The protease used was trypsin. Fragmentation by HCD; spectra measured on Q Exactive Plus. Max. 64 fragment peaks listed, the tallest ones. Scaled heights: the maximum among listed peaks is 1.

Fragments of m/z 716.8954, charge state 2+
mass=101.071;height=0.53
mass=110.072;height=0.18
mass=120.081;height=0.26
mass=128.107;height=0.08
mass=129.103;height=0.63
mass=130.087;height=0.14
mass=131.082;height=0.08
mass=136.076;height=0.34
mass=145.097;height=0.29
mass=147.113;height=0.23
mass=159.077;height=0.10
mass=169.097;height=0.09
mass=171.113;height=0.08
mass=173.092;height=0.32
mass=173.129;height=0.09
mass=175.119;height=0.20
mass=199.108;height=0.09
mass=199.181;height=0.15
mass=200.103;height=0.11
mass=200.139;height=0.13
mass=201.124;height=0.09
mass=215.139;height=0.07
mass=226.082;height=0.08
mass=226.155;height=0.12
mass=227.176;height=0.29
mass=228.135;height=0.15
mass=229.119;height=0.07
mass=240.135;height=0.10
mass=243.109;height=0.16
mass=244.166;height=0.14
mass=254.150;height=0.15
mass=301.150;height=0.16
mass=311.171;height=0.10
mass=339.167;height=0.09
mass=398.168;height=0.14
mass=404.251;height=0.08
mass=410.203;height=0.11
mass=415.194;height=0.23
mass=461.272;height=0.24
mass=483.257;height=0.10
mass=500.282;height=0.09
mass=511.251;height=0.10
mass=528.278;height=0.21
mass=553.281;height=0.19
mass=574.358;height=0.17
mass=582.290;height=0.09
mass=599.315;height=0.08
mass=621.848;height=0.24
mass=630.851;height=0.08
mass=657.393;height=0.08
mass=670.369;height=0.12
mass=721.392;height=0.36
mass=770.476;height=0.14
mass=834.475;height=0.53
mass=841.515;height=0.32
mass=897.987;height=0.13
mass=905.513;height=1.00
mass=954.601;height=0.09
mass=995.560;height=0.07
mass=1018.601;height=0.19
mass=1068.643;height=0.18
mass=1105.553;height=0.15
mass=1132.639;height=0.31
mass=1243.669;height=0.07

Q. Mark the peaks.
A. 147.113 y1 +K, 404.251 y4 +GSL, 461.272 y5 +G, 574.358 y6 +L, 721.392 y7 +M(+15.99), 834.475 y8 +I, 905.513 y9 +A, 1018.601 y10 +L, 1132.639 y11 +N, 630.851 y12++ +Q, 173.092 b2 +TA, 301.150 b3 +Q, 415.194 b4 +N, 528.278 b5 +L, 599.315 b6 +A, 129.103 y1-H2O, 130.087 y1-NH3, 657.393 y7-CH4SO, 770.476 y8-CH4SO, 841.515 y9-CH4SO, 954.601 y10-CH4SO, 1068.643 y11-CH4SO, 1243.669 y12-NH3, 621.848 y12-H2O++, 398.168 b4-NH3, 511.251 b5-NH3, 582.290 b6-NH3, 145.097 a2, 500.282 a5, 171.113 internal LG, 173.129 internal SL-CO, 200.103 internal AQ, 200.139 internal NL-CO, 201.124 internal SL, 228.135 internal NL, 243.109 internal QN, 101.071 Q immonium

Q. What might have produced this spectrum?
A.
1. TAQNLAIM(+15.99)LGGSLK, 99%